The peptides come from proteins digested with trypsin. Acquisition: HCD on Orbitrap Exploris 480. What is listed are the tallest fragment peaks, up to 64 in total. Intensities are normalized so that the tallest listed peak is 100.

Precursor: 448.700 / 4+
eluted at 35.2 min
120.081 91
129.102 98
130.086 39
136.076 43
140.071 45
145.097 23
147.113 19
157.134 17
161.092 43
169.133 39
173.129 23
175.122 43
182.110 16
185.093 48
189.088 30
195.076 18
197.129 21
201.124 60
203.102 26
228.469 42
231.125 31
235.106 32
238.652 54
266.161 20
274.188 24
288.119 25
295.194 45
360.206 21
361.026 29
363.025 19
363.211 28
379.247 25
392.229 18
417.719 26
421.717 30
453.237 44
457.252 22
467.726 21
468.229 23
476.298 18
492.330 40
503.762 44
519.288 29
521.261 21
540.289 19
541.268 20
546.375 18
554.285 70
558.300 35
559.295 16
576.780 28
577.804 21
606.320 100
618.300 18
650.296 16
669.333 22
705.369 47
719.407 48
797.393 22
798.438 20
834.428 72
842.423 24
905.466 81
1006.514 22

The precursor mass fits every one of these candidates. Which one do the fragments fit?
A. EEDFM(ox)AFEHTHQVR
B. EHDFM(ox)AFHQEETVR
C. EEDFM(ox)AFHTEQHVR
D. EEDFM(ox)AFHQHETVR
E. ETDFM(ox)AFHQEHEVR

E; ETDFM(ox)AFHQEHEVR. b and y ions with a match: 2 for A, 2 for B, 2 for C, 2 for D and 9 for E.

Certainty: 99%
Fragment annotation: 120.081 (Imm-F); 175.122 (y1); 203.102 (a2); 274.188 (y2); 467.726 (y7++); 468.229 (y7++ isotope); 540.289 (y4); 541.268 (y8++); 576.780 (y9++); 618.300 (y10-CH4SO++); 650.296 (y10++); 669.333 (y5); 797.393 (y6)
Likely also present: KHLLPVTTADLSSKER, charge 4, m/z 449.51; its peaks: 266.161 (b2); 379.247 (b3); 492.330 (b4); 519.288 (y4); 606.320 (y5); 719.407 (y6); 834.428 (y7); 905.466 (y8); 1006.514 (y9)